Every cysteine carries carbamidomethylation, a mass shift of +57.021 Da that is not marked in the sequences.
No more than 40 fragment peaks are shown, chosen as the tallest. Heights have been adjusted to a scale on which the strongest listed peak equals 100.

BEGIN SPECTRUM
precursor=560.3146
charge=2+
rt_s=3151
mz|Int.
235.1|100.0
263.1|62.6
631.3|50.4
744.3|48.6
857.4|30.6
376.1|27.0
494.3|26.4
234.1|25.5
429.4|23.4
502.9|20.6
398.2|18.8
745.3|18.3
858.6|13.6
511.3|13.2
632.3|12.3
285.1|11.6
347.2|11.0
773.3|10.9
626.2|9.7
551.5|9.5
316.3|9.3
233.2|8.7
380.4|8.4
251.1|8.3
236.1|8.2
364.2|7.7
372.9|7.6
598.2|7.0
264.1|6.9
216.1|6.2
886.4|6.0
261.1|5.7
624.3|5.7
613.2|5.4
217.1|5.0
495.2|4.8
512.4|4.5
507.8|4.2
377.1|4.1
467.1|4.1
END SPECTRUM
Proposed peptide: DFLLHFLSK (near certain, 99%)
PTMs: none | Elemental formula: C55H82N12O13 | Calculated monoisotopic mass: 1118.6124 Da | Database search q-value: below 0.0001 | Taxon: Bacillus subtilis | Neutral mass: 1118.615 Da
Peak labels:
  216.1 y2-H2O+
  234.1 y2+
  235.1 a2+
  263.1 b2+
  316.3 y5++
  347.2 y3+
  372.9 y6++
  376.1 b3+
  377.1 b3+ iso1
  429.4 y7++
  494.3 y4+
  495.2 y4+ iso1
  502.9 y8++
  551.5 precursor-H2O++
  598.2 a5+
  613.2 y5-H2O+
  626.2 b5+
  631.3 y5+
  632.3 y5+ iso1
  744.3 y6+
  745.3 y6+ iso1
  773.3 b6+
  857.4 y7+
  858.6 y7+ iso1
  886.4 b7+

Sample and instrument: Sample: Bacillus subtilis subsp. subtilis NCIB 3610 = ATCC 6051 = DSM 10. The sample: strain: NCIB 3610; material: pellicle biofilm cells; time: 28 h. Proteins were cut into peptides with trypsin. How were the ions fragmented? By HCD. Fragment tolerance: 0.5 m/z.